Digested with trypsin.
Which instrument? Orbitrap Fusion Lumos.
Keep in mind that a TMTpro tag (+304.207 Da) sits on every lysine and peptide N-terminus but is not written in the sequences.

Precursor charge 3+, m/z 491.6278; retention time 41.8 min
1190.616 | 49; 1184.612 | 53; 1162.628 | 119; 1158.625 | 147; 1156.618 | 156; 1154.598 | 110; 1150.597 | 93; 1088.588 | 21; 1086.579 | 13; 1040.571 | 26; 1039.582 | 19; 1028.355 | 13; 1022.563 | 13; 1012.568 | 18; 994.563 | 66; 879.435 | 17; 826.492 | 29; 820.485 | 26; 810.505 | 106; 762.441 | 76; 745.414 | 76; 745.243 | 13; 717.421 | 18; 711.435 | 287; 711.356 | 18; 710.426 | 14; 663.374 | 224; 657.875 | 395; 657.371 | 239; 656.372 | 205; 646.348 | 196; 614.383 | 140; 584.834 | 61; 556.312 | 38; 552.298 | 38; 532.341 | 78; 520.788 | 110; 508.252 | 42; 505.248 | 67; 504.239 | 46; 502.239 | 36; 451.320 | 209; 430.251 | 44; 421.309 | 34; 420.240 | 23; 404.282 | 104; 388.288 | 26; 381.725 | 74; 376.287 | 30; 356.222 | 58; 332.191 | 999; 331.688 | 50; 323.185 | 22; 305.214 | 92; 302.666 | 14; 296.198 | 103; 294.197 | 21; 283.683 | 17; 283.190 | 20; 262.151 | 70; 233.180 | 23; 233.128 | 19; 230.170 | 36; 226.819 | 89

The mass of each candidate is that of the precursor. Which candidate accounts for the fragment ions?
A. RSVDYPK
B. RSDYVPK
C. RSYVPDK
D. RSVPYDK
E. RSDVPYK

E.

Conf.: 99%
Marked peaks: y1 451.320 | y2 614.383 | y3 711.435 | y3++ 356.222 | y4 810.505 | y6 1012.568 | b3 663.374 | b3++ 332.191 | b4 762.441 | b4++ 381.725 | b5++ 430.251 | b6 1022.563 | b3-NH3 646.348 | b3-H2O++ 323.185 | b4-NH3 745.414 | a6 994.563 | cleaved tag 305.214